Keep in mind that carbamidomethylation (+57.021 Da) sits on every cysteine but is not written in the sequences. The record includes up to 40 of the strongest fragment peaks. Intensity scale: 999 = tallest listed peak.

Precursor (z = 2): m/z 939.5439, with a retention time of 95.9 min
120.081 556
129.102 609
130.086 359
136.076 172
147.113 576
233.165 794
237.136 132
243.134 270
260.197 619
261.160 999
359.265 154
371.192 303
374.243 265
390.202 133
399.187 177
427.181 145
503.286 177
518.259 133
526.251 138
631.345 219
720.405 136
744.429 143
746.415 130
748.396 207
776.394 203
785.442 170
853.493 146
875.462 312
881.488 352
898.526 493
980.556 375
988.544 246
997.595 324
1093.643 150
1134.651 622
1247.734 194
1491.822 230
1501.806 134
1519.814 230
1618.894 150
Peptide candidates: {"LFLEQIHVLEN(-17.03)SLVLK": "favoured, 70%"}
Observed mass: 1877.073 Da
Peak labels: 120.081 is imm F, 129.102 is y1-H2O, 130.086 is y1-NH3, 147.113 is y1, 233.165 is a2, 237.136 is int(HV), 243.134 is int(LE), 260.197 is y2, 261.160 is b2, 359.265 is y3, 371.192 is int(LEQ), 374.243 is b3, 390.202 is int(FLE), 427.181 is int(LEN(-17.03)S), 503.286 is b4, 518.259 is int(FLEQ), 631.345 is b5, 744.429 is b6, 785.442 is y7, 853.493 is a7, 881.488 is b7, 898.526 is y8, 980.556 is b8, 997.595 is y9, 1093.643 is b9, 1134.651 is y10, 1247.734 is y11, 1491.822 is a13, 1501.806 is b13-H2O, 1519.814 is b13, 1618.894 is b14

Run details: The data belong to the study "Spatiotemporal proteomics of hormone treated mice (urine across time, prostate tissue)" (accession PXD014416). In terms of species, the sample is from Mus musculus. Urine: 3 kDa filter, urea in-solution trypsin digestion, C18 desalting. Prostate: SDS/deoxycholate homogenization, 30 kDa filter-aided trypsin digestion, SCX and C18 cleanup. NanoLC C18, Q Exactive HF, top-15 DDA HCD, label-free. Recorded for this sample: material: urine; treatment: untreated (before hormone pellet); time: 0 weeks. Proteins were subjected to digestion with trypsin. Ion dissociation was performed by HCD.